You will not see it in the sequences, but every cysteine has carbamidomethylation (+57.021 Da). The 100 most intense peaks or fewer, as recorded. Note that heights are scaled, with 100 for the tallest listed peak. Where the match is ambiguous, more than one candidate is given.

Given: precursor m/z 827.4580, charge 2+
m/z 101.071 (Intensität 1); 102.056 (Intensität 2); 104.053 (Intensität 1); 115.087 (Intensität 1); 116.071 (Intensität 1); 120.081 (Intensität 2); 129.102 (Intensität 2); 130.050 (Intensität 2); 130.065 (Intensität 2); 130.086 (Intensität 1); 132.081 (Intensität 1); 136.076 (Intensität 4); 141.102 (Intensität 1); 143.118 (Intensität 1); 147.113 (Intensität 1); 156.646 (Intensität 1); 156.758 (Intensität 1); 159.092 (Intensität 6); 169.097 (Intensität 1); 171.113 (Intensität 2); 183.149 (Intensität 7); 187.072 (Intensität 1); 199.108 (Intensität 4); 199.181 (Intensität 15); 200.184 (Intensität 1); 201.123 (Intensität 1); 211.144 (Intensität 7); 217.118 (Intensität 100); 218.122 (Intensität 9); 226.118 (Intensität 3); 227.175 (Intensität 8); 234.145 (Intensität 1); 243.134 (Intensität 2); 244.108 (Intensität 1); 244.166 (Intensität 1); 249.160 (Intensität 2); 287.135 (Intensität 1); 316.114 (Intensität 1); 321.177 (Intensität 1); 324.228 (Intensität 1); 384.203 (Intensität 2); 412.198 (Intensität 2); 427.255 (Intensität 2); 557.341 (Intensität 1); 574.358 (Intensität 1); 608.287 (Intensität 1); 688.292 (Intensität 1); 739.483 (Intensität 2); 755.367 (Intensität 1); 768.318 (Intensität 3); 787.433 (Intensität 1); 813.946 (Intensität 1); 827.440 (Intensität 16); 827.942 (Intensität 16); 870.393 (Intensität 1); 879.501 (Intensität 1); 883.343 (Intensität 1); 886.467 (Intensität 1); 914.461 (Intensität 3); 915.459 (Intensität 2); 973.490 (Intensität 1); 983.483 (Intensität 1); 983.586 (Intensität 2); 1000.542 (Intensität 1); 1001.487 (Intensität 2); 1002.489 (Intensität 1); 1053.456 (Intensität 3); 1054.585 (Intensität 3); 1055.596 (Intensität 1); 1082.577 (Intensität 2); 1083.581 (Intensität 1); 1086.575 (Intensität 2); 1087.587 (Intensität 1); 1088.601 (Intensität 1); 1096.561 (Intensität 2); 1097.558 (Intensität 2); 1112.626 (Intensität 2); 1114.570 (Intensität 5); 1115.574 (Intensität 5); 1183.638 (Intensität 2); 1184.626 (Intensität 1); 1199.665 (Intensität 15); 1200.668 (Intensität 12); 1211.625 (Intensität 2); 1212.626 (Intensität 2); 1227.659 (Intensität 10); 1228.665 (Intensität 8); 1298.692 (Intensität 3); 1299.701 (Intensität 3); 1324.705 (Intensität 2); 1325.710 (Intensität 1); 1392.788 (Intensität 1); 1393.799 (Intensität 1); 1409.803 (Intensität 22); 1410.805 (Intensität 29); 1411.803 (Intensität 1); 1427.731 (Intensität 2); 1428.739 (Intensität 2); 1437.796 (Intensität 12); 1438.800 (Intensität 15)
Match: LLEGEESRISLPLPT 0.99
PTMs: none | Explained intensity: 74% | Bond coverage: 9 of 14 | Source protein: Vimentin (Vim, P20152) | Measured neutral mass: 1652.901 Da | Order not fixed by the main ion series: G4-E5, S7-R8, I9-S10, P14-T15
Identified fragments: 102.056 y1-H2O+, 183.149 LP-CO internal, 187.072 EG internal, 199.108 y2-H2O+, 199.181 a2+, 200.184 a2+ 13C, 201.123 IS internal, 211.144 LP internal, 217.118 y2+, 218.122 y2+ 13C, 227.175 b2+, 243.134 LE internal, 316.114 EGE internal, 324.228 LPL internal, 427.255 y4+, 886.467 a8+, 914.461 b8+, 915.459 b8+ 13C, 983.586 y9+, 1086.575 a10+, 1087.587 a10+ 13C, 1096.561 b10-H2O+, 1097.558 b10-NH3+, 1112.626 y10+, 1114.570 b10+, 1115.574 b10+ 13C, 1199.665 a11+, 1200.668 a11+ 13C, 1227.659 b11+, 1228.665 b11+ 13C, 1298.692 y12+, 1299.701 y12+ 13C, 1324.705 b12+, 1325.710 b12+ 13C, 1409.803 a13+, 1410.805 a13+ 13C, 1411.803 a13+ 13C2, 1427.731 y13+, 1428.739 y13+ 13C, 1437.796 b13+, 1438.800 b13+ 13C

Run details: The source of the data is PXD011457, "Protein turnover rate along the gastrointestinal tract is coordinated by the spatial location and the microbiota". Taxonomy: Mus musculus. Proteins were proteolysed with trypsin. Fragmentation by HCD.